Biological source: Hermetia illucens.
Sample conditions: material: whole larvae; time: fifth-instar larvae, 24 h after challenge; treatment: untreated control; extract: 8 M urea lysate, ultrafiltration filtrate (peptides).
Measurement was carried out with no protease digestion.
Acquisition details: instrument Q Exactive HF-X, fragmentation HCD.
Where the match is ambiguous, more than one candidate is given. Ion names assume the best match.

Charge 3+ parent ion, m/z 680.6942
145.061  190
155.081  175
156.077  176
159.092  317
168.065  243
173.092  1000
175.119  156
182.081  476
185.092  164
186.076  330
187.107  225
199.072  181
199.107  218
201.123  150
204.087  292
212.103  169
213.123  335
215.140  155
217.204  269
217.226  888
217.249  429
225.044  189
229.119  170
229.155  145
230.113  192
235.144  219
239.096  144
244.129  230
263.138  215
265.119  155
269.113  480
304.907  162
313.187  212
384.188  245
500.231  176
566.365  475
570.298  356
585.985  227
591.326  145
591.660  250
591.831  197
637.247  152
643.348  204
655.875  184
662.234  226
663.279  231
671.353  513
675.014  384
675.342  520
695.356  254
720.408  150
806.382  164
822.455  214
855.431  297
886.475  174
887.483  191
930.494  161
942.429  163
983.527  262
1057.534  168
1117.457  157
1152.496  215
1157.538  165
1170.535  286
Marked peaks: 182.08 [y1 +Y] | 269.11 [y2 +S] | 1057.53 [y8] | 570.30 [b5] | 671.35 [b6 +T] | 855.43 [b8 +PS] | 983.53 [b9 +K] | 591.83 [b11(2+) +KA] | 655.88 [b12(2+) +K] | 822.46 [b14(2+) +FW] | 886.48 [b15(2+) +Q] | 720.41 [b13-18(2+)] | 643.35 [a6] | 675.01 [prec-17(3+)] | 313.19 [int. PSK] | 159.09 [immonium W]
Top candidate: IGRNETPSKKAKFWQSY (prob. 99%)
Molecular formula: C93H142N26O26; Monoisotopic mass: 2039.0589 Da; Precursor error: +0.9 ppm; Protein: Myofilin (HERILL_LOCUS15006, A0A7R8V4S6); Location: 9-25; Organism: Hermetia illucens; Precursor neutral mass: 2039.061 Da